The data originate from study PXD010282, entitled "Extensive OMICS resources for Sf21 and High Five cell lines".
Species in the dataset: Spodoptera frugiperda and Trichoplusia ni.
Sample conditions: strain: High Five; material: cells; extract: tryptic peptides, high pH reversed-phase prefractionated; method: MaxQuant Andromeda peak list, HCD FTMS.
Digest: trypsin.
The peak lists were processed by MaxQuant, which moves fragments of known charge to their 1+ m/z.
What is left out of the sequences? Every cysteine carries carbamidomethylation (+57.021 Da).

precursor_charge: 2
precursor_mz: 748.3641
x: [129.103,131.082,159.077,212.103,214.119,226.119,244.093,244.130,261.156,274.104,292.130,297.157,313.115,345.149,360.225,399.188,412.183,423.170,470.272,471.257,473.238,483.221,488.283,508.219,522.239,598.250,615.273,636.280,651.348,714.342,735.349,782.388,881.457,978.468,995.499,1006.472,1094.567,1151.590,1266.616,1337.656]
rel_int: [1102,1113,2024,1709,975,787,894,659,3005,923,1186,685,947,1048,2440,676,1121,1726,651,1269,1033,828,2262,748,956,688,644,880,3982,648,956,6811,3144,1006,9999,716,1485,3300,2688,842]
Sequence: ASADGVNVMYQVNK
Conf.: near certain, 99%
Modifications: none; Chemical formula: C63H102N18O22S; Matched intensity: 86%; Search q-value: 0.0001; Source protein: Adenosine kinase (LOC113503681, A0A7E5WMF2); Organism: Trichoplusia ni; Stretches of unproven order: A1-S2, N13-K14
Matched peaks:
* 129.10 = y1-H2O
* 131.08 = a2
* 159.08 = b2
* 212.10 = b3-H2O
* 214.12 = internal-VN
* 244.09 = internal-ADG
* 244.13 = y2-NH3
* 261.16 = y2
* 274.10 = internal-SAD
* 292.13 = internal-YQ
* 360.23 = y3
* 423.17 = internal-MYQ
* 470.27 = y4-H2O
* 471.26 = y4-NH3
* 483.22 = b6-H2O
* 488.28 = y4
* 522.24 = internal-VMYQ
* 598.25 = b7-NH3
* 615.27 = b7
* 651.35 = y5
* 714.34 = b8
* 782.39 = y6
* 881.46 = y7
* 978.47 = y8-NH3
* 995.50 = y8
* 1094.57 = y9
* 1151.59 = y10
* 1266.62 = y11
* 1337.66 = y12